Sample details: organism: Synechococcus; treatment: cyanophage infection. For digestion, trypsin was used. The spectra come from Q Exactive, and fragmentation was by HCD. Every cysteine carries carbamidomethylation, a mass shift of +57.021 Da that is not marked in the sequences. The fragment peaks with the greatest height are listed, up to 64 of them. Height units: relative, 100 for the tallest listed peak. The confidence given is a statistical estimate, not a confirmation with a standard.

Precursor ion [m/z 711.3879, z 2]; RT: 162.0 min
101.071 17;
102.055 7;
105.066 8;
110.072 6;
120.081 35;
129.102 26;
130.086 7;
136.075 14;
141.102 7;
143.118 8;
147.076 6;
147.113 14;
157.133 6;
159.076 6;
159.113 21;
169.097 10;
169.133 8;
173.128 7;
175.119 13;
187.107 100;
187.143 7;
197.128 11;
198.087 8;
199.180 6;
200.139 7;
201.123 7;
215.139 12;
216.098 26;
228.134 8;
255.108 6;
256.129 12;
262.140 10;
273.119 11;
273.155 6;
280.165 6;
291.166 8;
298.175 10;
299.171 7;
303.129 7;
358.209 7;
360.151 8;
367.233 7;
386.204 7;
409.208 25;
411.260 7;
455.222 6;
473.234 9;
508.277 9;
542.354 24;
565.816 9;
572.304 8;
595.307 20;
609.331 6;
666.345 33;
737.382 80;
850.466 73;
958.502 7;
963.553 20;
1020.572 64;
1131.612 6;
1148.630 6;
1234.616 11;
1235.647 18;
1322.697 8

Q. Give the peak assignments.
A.
147.113 y1
262.140 y2
409.208 y3
508.277 y4
595.307 y5
666.345 y6
737.382 y7
850.466 y8
963.553 y9
1020.572 y10
1148.630 y11
1322.697 y13
187.107 b2
572.304 b6
129.102 y1-H2O
130.086 y1-NH3
1131.612 y11-NH3
565.816 y11-H2O++
609.331 y12-H2O++
169.097 b2-H2O
256.129 b3-H2O
159.113 a2
159.076 internal AS
198.087 internal SQ-H2O
216.098 internal SQ
255.108 internal SQG-H2O
273.119 internal SQG
299.171 internal QGL
303.129 internal SSQ
360.151 internal SSQG
386.204 internal SQGL
101.071 imm(Q)
120.081 imm(F)

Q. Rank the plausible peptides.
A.
#1 VSSQGLIAASVFDK - 99%

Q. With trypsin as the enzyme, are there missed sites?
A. Missed sites: 0.

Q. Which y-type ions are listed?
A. y1, y2, y3, y4, y5, y6, y7, y8, y9, y10, y11 and y13.